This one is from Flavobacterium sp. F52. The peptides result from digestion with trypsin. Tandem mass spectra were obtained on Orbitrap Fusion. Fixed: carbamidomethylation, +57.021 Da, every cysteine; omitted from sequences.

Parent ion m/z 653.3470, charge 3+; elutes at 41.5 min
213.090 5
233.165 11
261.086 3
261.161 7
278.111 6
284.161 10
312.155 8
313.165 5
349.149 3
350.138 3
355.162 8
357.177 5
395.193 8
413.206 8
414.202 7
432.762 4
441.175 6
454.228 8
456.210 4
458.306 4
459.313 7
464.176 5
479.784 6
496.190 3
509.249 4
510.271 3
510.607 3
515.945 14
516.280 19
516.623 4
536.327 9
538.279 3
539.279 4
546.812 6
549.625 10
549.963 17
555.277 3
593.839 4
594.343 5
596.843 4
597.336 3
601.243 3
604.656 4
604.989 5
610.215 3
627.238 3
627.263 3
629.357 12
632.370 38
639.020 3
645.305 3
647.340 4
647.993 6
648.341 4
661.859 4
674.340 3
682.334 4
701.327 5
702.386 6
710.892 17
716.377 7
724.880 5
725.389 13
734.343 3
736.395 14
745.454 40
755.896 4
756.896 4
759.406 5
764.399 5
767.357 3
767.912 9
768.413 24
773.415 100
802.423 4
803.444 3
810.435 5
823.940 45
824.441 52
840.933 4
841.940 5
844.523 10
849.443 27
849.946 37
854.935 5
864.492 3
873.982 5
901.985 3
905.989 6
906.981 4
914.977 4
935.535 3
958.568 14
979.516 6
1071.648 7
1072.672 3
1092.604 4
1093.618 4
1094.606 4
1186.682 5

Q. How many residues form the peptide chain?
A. A total of 16 residues.

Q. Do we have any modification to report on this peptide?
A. No.

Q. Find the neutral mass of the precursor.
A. 1957.019 Da, the result of (m/z minus 1.00728) times 3.

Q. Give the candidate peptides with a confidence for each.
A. FLYNYADINVLSELKR (99%)

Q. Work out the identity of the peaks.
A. a2 at 233.17, b2 at 261.16, int(NYA) at 349.15, int(YNY) at 441.18, int(NYAD) at 464.18, y8^2 at 479.78, y9^2 at 536.33, y10^2 at 593.84, y10^2+i at 594.34, y11^2 at 629.36, y5 at 632.37, precursor-H2O^3 at 647.34, b5 at 701.33, y12^2 at 710.89, y6 at 745.45, y13-NH3^2 at 759.41, y13^2 at 767.91, y14-NH3^2 at 840.93, y7 at 844.52, y14^2 at 849.44, y14^2+i at 849.95, y15^2 at 905.99, y8 at 958.57, precursor^2 at 979.52, y9 at 1071.65, y10 at 1186.68

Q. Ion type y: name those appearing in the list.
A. y5, y6, y7, y8, y9, y10, y11, y12, y13, y14 and y15.

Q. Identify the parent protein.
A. Hydrophobe/amphiphile efflux-1 (HAE1) family protein (NU08_0221, A0A444W4Q2, Flavobacterium anhuiense), residues 153 to 168; number of other genes with the same peptide: 1.

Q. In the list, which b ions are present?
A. b2 and b5.

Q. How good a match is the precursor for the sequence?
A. Since the calculated m/z is 653.3509, the error works out to -6.0 ppm.